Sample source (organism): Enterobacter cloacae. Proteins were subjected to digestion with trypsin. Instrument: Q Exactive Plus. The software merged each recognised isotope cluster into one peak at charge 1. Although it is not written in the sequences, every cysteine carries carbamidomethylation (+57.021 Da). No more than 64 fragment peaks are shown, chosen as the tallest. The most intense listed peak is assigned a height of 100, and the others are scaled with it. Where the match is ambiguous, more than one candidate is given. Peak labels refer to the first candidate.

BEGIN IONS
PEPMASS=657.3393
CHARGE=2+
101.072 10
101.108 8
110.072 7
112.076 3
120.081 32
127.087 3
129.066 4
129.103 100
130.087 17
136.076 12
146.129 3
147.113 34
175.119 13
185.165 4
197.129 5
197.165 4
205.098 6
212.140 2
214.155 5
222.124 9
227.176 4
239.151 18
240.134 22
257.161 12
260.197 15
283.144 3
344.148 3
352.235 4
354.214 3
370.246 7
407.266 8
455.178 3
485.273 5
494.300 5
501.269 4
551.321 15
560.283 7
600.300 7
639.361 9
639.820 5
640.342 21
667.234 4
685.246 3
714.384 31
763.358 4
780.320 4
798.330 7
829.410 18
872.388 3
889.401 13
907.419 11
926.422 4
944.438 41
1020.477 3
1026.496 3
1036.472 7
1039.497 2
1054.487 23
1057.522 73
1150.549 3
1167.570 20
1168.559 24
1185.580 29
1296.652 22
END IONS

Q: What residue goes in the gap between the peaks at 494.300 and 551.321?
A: A gap of 57.021 fits glycine (G), residue mass 57.021.

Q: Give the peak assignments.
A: y1-H2O (129.103), y9 (1057.522), y8 (944.438), y1 (147.113), F immonium (120.081), y6 (714.384), y10 (1185.580), y10-NH3 (1168.559), b9 (1054.487), b2-NH3 (240.134), b10 (1167.570), y7 (829.410), b2-H2O (239.151), y1-NH3 (130.087), y2 (260.197), y5 (551.321), b8-H2O (889.401), Y immonium (136.076), b2 (257.161), b8 (907.419), Q immonium (101.072), a1 (101.108), y3 (407.266), b5 (600.300), b9-H2O (1036.472), b3 (370.246), y4 (494.300), b4 (485.273), y8-H2O (926.422), b3-H2O (352.235), b6 (763.358), internal IDD (344.148), a9 (1026.496), b10-NH3 (1150.549)

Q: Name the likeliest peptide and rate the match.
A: KQIDDYGSFIK
Certainty: 99%

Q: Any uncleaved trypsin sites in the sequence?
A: 1, C-terminal to K1.